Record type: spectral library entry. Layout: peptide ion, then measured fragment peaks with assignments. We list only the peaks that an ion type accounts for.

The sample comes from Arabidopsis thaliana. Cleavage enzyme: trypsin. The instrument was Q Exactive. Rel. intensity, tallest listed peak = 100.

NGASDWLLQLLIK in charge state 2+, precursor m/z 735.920
129.102 46% = y1-H2O
130.086 36% = y1-NH3
144.076 30% = a2
147.113 55% = y1
159.077 8% = int. AS
159.092 58% = imm W
172.072 100% = b2
199.181 14% = int. LL-CO
226.081 40% = b3-NH3
227.175 17% = int. LL
242.150 33% = int. LQ
243.109 52% = b3
260.197 27% = y2
302.112 12% = int. DW
313.115 12% = b4-NH3
355.234 55% = int. LLQ
373.280 15% = y3
389.145 18% = int. SDW
415.197 10% = int. DWL
468.318 25% = int. LLQL
486.366 24% = y4
502.229 14% = int. SDWL
614.421 14% = y5
727.509 27% = y6
840.595 27% = y7
1026.676 8% = y8
Conf.: very high, 99%

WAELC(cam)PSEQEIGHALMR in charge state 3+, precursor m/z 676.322
157.097 6% = int. PS-CO
159.092 67% = imm W
175.119 31% = y1
185.092 19% = int. PS
201.087 11% = int. AE
230.129 34% = a2
258.126 26% = b2
314.171 3% = y5 2+
387.166 23% = b3
419.245 8% = y3
490.281 28% = y4
571.238 15% = int. PSEQE
627.336 19% = y5
684.358 100% = y6
797.446 43% = y7
926.490 38% = y8
1054.546 33% = y9
1183.584 13% = y10
1270.617 25% = y11
1367.680 66% = y12
Conf.: very high, 99%

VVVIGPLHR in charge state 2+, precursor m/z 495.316
70.066 26% = imm P
72.082 100% = imm V
86.097 93% = imm L/I
110.071 30% = imm H
155.081 6% = int. GP
171.149 74% = a2
175.119 28% = y1
185.164 24% = int. VI-CO
199.144 64% = b2
213.160 8% = int. VI
290.171 5% = y5 2+
298.214 9% = b3
522.315 15% = y4
562.309 5% = y5-NH3
579.335 51% = y5
692.419 32% = y6
791.489 38% = y7
Conf.: very high, 99%